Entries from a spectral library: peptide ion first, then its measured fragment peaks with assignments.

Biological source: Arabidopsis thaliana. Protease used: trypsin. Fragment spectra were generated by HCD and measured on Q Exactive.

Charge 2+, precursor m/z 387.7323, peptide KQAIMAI
104.053 34 imm M
110.072 11
120.081 10
129.103 77
130.087 12
132.102 100 y1
133.087 8
136.076 29
147.113 21
155.118 16
157.097 36
157.134 30
158.093 7
159.077 7
173.129 9
173.429 24
175.090 9
175.120 28
183.113 6
185.130 12 y2-H2O
185.165 23
197.166 9
199.181 26
200.104 11
201.124 34
203.086 6
203.140 33 y2
204.136 7
211.145 9
213.161 8
215.120 16
215.141 10
217.115 10
217.141 8
227.176 6
229.119 7
231.171 44
239.151 6 b2-H2O
240.135 12 b2-NH3
243.134 8
256.166 7
257.163 10 b2
260.197 10
260.965 17
277.170 6
310.187 11 b3-H2O
311.171 12 b3-NH3
313.188 19 internal QAI
316.170 9 y3-H2O
328.199 18 b3
330.250 6
399.238 8
413.290 11 a4
417.249 7
424.257 7 b4-NH3
441.284 33 b4
459.240 14
461.293 8
530.273 12
544.331 7 a5
546.290 11
547.284 19
572.324 16 b5
660.381 18
ID confidence: 0.98

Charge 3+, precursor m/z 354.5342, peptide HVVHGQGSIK
101.071 11 imm Q
102.055 8
110.072 100 imm H
120.081 40
127.087 6
129.066 6
129.103 55 y1-H2O
130.087 49 y1-NH3
133.043 9
136.076 24
141.066 7
147.113 45 y1
158.093 11 internal GQ-CO
159.077 5
159.113 7
164.118 6
166.062 5
169.061 9
171.077 5
173.129 5 internal SI-CO
175.120 33
176.107 11
177.102 8
186.089 12 internal GQ
187.108 6
199.054 5
201.124 10 internal SI
203.102 7
207.116 8
209.140 28 a2
213.087 5
221.129 25
223.138 24
237.136 52 b2
240.134 5
249.124 6
258.146 8 y5-NH3(2+)
260.197 5 y2
262.146 7
265.646 5 b5(2+)
274.159 16
284.125 5
285.010 5
288.204 7
310.177 7
315.678 14
318.193 31 b3-H2O
329.675 14 b6(2+)
336.203 22 b3
358.186 13 b7(2+)
363.188 5
364.198 11
392.697 6 b8-H2O(2+)
399.240 6
404.252 5 y4
416.264 8
417.270 9
421.222 9
478.226 5
504.252 7
506.224 5
528.300 5
546.310 9
589.333 6 y6
ID confidence: 0.99